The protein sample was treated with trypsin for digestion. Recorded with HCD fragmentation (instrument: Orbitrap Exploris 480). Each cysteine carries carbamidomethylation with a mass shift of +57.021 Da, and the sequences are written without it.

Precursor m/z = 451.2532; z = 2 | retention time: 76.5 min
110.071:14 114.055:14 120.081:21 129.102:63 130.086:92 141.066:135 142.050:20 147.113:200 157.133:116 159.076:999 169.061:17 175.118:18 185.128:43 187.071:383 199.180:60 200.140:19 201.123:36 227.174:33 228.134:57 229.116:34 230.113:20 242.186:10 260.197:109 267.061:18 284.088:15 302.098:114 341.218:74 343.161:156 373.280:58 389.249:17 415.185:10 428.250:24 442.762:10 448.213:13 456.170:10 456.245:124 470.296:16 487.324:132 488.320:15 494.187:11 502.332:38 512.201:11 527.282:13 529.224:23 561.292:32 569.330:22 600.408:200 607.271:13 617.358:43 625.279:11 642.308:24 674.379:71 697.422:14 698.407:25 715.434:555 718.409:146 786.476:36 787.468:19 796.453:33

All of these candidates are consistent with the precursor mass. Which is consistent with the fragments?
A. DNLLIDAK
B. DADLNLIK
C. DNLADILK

Option B: DADLNLIK. Ion matches (b and y): 5 for A, 12 for B and 7 for C.

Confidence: 99%
Marked peaks: 147.113 y1 | 260.197 y2 | 373.280 y3 | 487.324 y4 | 600.408 y5 | 715.434 y6 | 786.476 y7 | 187.071 b2 | 302.098 b3 | 415.185 b4 | 529.224 b5 | 642.308 b6 | 129.102 y1-H2O | 130.086 y1-NH3 | 242.186 y2-H2O | 470.296 y4-NH3 | 697.422 y6-H2O | 698.407 y6-NH3 | 169.061 b2-H2O | 284.088 b3-H2O | 512.201 b5-NH3 | 625.279 b6-NH3 | 159.076 a2 | 199.180 internal-LI-CO | 200.140 internal-LN-CO | 201.123 internal-DL-CO | 227.174 internal-LI | 228.134 internal-LN | 229.116 internal-DL | 341.218 internal-LNL | 343.161 internal-DLN | 456.245 internal-DLNL